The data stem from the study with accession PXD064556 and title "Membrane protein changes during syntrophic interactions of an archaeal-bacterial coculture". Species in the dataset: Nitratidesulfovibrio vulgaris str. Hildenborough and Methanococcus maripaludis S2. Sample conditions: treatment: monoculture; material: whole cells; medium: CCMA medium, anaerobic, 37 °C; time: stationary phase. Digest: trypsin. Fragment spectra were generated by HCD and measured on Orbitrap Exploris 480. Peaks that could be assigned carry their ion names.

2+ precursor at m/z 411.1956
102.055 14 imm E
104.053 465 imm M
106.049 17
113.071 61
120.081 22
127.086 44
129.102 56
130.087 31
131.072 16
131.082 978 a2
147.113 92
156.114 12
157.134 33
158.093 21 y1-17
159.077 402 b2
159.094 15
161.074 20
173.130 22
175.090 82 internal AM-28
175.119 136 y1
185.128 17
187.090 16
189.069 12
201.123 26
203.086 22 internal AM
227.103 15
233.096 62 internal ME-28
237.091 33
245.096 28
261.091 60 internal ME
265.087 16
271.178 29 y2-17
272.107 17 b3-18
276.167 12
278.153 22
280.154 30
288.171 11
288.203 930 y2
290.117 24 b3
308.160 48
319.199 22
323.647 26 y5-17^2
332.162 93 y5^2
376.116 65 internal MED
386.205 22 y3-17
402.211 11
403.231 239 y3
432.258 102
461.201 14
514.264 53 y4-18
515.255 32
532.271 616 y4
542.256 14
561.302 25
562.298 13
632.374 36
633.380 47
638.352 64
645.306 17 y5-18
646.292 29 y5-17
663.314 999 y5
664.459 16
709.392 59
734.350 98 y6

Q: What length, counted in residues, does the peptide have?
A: The peptide is 7 residues long.

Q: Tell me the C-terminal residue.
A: Arginine [R].

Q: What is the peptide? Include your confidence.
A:
1. SAMEDIR, probability 99%